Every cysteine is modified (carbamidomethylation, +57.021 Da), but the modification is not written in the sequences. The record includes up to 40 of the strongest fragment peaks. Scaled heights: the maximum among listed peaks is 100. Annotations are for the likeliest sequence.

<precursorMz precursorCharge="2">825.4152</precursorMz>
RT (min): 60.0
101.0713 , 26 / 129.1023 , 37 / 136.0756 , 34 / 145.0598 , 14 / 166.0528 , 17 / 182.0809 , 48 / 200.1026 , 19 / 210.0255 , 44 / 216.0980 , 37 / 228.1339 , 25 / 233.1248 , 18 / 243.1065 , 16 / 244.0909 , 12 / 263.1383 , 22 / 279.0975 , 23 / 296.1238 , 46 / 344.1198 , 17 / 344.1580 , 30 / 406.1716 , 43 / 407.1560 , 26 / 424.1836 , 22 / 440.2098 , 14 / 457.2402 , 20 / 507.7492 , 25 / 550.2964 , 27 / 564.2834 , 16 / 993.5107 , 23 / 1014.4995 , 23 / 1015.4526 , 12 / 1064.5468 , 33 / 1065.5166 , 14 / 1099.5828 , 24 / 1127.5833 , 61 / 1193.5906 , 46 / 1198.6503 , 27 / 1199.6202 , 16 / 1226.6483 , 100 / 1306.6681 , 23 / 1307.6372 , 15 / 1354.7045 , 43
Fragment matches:
| m/z | ion |
|---|---|
| 182.0809 | y(1) +Y |
| 296.1238 | y(2) +N |
| 424.1836 | y(3) +Q |
| 993.5107 | y(8) |
| 1064.5468 | y(9) +A |
| 1193.5906 | y(10) +E |
| 1306.6681 | y(11) +L |
| 145.0598 | b(2) +SG |
| 216.0980 | b(3) +A |
| 344.1580 | b(4) +Q |
| 457.2402 | b(5) +L |
| 1014.4995 | b(10) |
| 507.7492 | b(10)++ |
| 1127.5833 | b(11) +I |
| 1226.6483 | b(12) +V |
| 1354.7045 | b(13) +Q |
| 279.0975 | y(2)-NH3 |
| 406.1716 | y(3)-H2O |
| 407.1560 | y(3)-NH3 |
| 440.2098 | b(5)-NH3 |
| 1099.5828 | a(11) |
| 1198.6503 | a(12) |
| 200.1026 | int(AQ) |
| 228.1339 | int(NI) |
| 243.1065 | int(QN) |
| 101.0713 | immonium Q |
| 136.0756 | immonium Y |
Suggested sequence: SGAQLEASRNIVQNY, 99%
Modified residues: none; Calculated mass: 1648.8169 Da; Precursor mass error: -0.6 ppm; Bond coverage: 11 of 14; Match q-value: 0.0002; Protein match: Sideroflexin-3 (SFXN3, Q9BWM7); Precursor neutral mass: 1648.816 Da

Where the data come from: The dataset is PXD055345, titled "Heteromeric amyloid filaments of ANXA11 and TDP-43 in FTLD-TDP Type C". Species of origin: Homo sapiens. Cleaved with chymotrypsin. Measured on Q Exactive Plus (HCD).